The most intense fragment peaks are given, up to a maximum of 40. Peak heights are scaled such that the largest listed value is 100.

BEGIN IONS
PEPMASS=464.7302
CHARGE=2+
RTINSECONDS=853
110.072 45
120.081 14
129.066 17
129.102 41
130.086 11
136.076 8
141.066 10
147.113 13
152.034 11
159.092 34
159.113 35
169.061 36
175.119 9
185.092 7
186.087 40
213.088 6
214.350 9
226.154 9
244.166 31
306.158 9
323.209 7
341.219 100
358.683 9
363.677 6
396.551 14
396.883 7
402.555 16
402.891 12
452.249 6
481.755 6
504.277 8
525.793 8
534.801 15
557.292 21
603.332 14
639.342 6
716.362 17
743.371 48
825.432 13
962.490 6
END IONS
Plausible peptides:
  GQWSEPPK (high, 99%)
Molecular formula: C42H61N11O13 | Calculated monoisotopic mass: 927.4450 Da | Precursor error: +0.9 ppm | Bond coverage: 5 of 7 | Cleavage: one end was not made by the enzyme | Order not fixed by the main ion series: G1-Q2, S4-E5
Labelled peaks:
  147.113 y1+
  244.166 y2+
  341.219 y3+
  557.292 y5+
  743.371 y6+
  186.087 b2+
  129.102 y1-H2O+
  130.086 y1-NH3+
  226.154 y2-H2O+
  323.209 y3-H2O+
  452.249 y4-H2O+
  363.677 y6-NH3++
  169.061 b2-NH3+
  159.092 W immonium

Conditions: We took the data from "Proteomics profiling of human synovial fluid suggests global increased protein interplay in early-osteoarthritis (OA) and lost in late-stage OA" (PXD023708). Source species: Homo sapiens. Proteins were proteolysed with trypsin. Instrument: Q Exactive HF-X (fragmentation by HCD).